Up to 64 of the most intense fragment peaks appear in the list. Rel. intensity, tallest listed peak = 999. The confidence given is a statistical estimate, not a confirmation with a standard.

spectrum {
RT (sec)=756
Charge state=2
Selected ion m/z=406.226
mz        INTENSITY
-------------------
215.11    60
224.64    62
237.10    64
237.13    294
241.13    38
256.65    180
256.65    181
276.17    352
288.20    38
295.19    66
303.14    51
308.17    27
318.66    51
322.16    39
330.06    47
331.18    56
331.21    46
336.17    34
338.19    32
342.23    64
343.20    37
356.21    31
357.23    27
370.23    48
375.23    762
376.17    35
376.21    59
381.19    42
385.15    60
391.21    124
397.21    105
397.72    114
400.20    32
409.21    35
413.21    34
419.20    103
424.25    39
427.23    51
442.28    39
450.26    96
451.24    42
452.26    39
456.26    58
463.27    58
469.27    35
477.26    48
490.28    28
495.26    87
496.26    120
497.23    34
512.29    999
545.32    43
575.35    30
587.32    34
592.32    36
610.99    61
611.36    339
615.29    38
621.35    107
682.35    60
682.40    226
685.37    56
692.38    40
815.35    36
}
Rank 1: EAVHVTR
Assignment confidence: 99%
Molecular formula: C34H58N12O11; Backbone bonds with an ion: 5 of 6; Source protein: phosphoenolpyruvate--protein phosphotransferase (ptsP, A0A0H3C823); Organism: Caulobacter vibrioides; Precursor neutral mass: 810.437 Da
Assignments: 237.13 = internal-VH, 256.65 = y4^2, 276.17 = y2, 308.17 = internal-AVH, 375.23 = y3, 419.20 = b4-18, 495.26 = y4-17, 512.29 = y4, 611.36 = y5, 682.40 = y6

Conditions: Sample organism: Caulobacter vibrioides NA1000. Sample details: strain: NA1000; material: whole cells. enzyme=trypsin. The instrument used was timsTOF Pro.